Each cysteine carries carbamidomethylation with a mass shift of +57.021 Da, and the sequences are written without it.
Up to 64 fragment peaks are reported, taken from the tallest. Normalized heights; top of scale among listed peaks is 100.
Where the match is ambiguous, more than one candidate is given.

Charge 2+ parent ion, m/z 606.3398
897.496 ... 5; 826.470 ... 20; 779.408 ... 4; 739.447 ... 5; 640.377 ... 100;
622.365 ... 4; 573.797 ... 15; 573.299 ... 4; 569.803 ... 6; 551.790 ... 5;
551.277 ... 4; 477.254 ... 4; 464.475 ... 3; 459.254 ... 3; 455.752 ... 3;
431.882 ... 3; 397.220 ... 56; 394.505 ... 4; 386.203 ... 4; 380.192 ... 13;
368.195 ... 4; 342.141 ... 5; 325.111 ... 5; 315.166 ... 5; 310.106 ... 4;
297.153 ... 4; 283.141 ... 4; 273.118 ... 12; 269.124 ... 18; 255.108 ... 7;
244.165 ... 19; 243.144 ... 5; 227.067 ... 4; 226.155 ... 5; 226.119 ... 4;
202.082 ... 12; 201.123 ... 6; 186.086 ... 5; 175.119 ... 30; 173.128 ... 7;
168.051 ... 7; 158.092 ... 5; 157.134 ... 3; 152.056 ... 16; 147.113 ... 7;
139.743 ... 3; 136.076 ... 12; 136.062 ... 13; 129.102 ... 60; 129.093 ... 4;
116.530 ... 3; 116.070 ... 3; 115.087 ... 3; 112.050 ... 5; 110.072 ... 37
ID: ISNASVPGNKPK
Match confidence: near certain, 99%
PTMs: none
Elemental formula: C52H90N16O17
Monoisotopic mass: 1210.6670 Da
Error: -1.6 ppm
Matched intensity: 56%
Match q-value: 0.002
Protein match: Uncharacterized protein (NCU16742, V5IN02)
Species: Neurospora crassa
Neutral mass: 1210.665 Da
Residues whose order the peaks leave open: I1-S2, P7-K10
Fragment assignments:
897.496 ... 5 (?); 826.470 ... 20 (y8+); 779.408 ... 4 (?); 739.447 ... 5 (y7+); 640.377 ... 100 (y6+);
622.365 ... 4 (?); 573.797 ... 15 (?); 573.299 ... 4 (?); 569.803 ... 6 (?); 551.790 ... 5 (?);
551.277 ... 4 (?); 477.254 ... 4 (?); 464.475 ... 3 (?); 459.254 ... 3 (?); 455.752 ... 3 (?);
431.882 ... 3 (?); 397.220 ... 56 (int. PGNK); 394.505 ... 4 (?); 386.203 ... 4 (b4+); 380.192 ... 13 (?);
368.195 ... 4 (b4-H2O+); 342.141 ... 5 (?); 325.111 ... 5 (?); 315.166 ... 5 (b3+); 310.106 ... 4 (?);
297.153 ... 4 (b3-H2O+); 283.141 ... 4 (?); 273.118 ... 12 (int. SNA); 269.124 ... 18 (int. PGN); 255.108 ... 7 (int. SNA-H2O);
244.165 ... 19 (y2+); 243.144 ... 5 (?); 227.067 ... 4 (?); 226.155 ... 5 (y2-H2O+); 226.119 ... 4 (?);
202.082 ... 12 (?); 201.123 ... 6 (b2+); 186.086 ... 5 (?); 175.119 ... 30 (?); 173.128 ... 7 (a2+);
168.051 ... 7 (?); 158.092 ... 5 (?); 157.134 ... 3 (?); 152.056 ... 16 (?); 147.113 ... 7 (y1+);
139.743 ... 3 (?); 136.076 ... 12 (?); 136.062 ... 13 (?); 129.102 ... 60 (y1-H2O+); 129.093 ... 4 (?);
116.530 ... 3 (?); 116.070 ... 3 (?); 115.087 ... 3 (?); 112.050 ... 5 (?); 110.072 ... 37 (?)

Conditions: The biological material was derived from Neurospora crassa. Recorded for this sample: strain: FGSC 2489; genotype: wild type; medium: Vogel's salts, pre-grown on 2% sucrose; treatment: glucomannodextrins; dose: 2 mM; time: 2 minute. Cleaved with trypsin. The instrument in this experiment was Q Exactive.